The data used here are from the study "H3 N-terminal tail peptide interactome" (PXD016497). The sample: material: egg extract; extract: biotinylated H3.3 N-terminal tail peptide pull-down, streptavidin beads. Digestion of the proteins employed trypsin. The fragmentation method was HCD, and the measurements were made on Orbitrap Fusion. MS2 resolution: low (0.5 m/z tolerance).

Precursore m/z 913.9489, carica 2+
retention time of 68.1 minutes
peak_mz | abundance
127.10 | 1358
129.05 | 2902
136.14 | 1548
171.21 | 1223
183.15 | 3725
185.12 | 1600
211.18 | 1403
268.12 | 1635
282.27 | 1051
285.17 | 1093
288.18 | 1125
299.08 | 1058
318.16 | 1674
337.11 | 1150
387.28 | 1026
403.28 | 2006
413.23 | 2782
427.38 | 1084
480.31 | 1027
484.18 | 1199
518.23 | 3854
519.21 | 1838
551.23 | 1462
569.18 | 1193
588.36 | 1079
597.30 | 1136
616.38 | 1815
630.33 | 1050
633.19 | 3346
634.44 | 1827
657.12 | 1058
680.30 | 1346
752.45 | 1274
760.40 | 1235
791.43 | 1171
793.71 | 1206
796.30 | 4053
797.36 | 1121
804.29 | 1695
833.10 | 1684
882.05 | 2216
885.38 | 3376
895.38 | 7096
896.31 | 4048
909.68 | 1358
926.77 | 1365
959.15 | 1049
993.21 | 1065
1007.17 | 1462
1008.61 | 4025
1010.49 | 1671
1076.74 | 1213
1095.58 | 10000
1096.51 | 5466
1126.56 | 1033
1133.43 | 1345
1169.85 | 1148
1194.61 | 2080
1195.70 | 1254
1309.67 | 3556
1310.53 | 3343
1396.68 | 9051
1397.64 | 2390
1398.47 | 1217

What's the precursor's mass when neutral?
1825.883 Da, where the mass equals 2 times (m/z − 1.00728).

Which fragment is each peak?
mz,ion
318.16,b3
403.28,a4
413.23,b4-18
518.23,y4 or b5
633.19,y5 or b6
791.43,a8
796.30,y6
797.36,y6 iso1
895.38,y7
896.31,y7 iso1
1008.61,y8
1095.58,y9
1096.51,y9 iso1
1194.61,y10 or b11
1309.67,y11
1310.53,y11 iso1
1396.68,y12
1397.64,y12 iso1

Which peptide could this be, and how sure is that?
1. YGPLSDVSIVYDQQSR [99%]

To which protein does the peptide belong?
RRM domain-containing protein (XELAEV_18047427mg, A0A974BUS9), residues 154 to 169; it is shared, with other genes numbering 5.